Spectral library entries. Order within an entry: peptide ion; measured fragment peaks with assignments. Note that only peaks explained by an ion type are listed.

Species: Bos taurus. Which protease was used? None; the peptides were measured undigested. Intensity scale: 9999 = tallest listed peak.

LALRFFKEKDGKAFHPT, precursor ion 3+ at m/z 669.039
    217.118 / 1185 y2
    757.396 / 167 y7
    872.422 / 293 y8
    876.547 / 228 b7
    886.490 / 256 b15-NH3++
    1005.587 / 389 b8
    1133.681 / 473 b9
    1230.694 / 177 b10-H2O
    1248.699 / 502 b10
    1433.807 / 163 b12
    1651.934 / 441 b14
    1760.991 / 1237 a15
    1788.984 / 6830 b15
    1886.039 / 770 b16
    2005.097 / 9999 precursor
Estimated confidence: confident

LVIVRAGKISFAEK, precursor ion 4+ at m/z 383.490
    120.080 / 566 immonium F
    129.102 / 1456 y1-H2O
    130.086 / 604 y1-NH3
    147.113 / 698 y1
    185.164 / 3991 a2
    207.112 / 577 int. SF-CO
    213.159 / 693 b2
    235.107 / 369 int. SF
    258.144 / 417 y2-H2O
    276.154 / 558 y2
    306.144 / 382 int. SFA
    347.192 / 1130 y3
    369.260 / 261 int. IVR
    402.571 / 352 y11+++
    413.262 / 547 int. RAGK
    435.188 / 211 int. SFAE
    494.260 / 818 y4
    581.291 / 3691 y5
    594.842 / 560 y11-NH3++
    694.379 / 938 y6
    1106.634 / 406 y10
    1205.695 / 7480 y11
    1318.779 / 9999 y12
    1417.847 / 2120 y13
Estimated confidence: confident

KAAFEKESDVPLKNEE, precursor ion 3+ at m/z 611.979
    148.060 / 288 y1
    183.149 / 186 int. PL-CO
    200.139 / 212 b2
    211.144 / 205 int. PL
    244.092 / 346 int. NE
    259.092 / 370 y2-H2O
    271.176 / 202 b3
    339.238 / 575 int. PLK
    391.145 / 286 y3
    418.244 / 246 b4
    453.281 / 299 int. PLKN
    494.738 / 258 b9-H2O++
    519.240 / 984 y4
    547.286 / 688 b5
    582.324 / 683 int. PLKNE
    632.323 / 665 y5
    675.381 / 417 b6
    711.366 / 498 y6-H2O
    712.351 / 631 y6-NH3
    729.377 / 9999 y6
    786.416 / 328 b7-H2O
    804.424 / 683 b7
    828.445 / 993 y7
    873.443 / 304 b8-H2O
    891.456 / 817 b8
    943.472 / 255 y8
    988.472 / 211 b9-H2O
    1006.482 / 3835 b9
    1030.503 / 550 y9
    1077.556 / 3103 a10
    1087.540 / 634 b10-H2O
    1105.550 / 3945 b10
    1159.544 / 247 y10
    1202.604 / 479 b11
    1315.687 / 998 b12
    1416.687 / 361 y12
    1443.785 / 374 b13
    1539.803 / 403 b14-H2O
    1557.811 / 432 b14
    1563.747 / 506 y13
    1617.766 / 308 y14-NH3
    1634.788 / 1935 y14
    1686.856 / 1246 b15
    1688.803 / 478 y15-NH3
    1705.824 / 2314 y15
    1833.917 / 7612 precursor
Estimated confidence: confident